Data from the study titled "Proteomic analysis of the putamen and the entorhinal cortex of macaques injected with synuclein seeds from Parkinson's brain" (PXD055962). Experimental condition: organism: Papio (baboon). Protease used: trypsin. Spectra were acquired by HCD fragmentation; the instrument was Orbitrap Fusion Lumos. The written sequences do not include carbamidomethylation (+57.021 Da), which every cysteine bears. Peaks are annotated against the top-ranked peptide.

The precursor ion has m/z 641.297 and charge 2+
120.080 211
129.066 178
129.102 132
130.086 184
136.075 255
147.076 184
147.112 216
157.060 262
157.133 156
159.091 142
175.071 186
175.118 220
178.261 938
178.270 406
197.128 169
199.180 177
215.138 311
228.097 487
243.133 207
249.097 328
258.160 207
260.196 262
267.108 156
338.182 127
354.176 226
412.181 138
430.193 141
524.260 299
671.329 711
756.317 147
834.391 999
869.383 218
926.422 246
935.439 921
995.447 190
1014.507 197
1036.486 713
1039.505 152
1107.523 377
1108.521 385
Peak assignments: 175.118 is y(1)+ | 338.182 is y(2)+ | 524.260 is y(3)+ | 671.329 is y(4)+ | 834.391 is y(5)+ | 935.439 is y(6)+ | 1036.486 is y(7)+ | 1107.523 is y(8)+ | 175.071 is b(2)+ | 157.060 is b(2)-H2O+ | 228.097 is b(3)-H2O+ | 430.193 is b(5)-H2O+ | 147.076 is a(2)+ | 120.080 is immonium F | 136.075 is immonium Y | 159.091 is immonium W | 1108.521 is y(8)+ iso1
Putative peptide: SSATTYFWYR
Chance of being right: 0.99
Modified residues: none; Molecular formula: C61H80N14O17; Calculated mass: 1280.5826 Da; Intensity explained: 54%; Bond coverage: 8 of 9; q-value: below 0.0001; Stretches of unproven order: none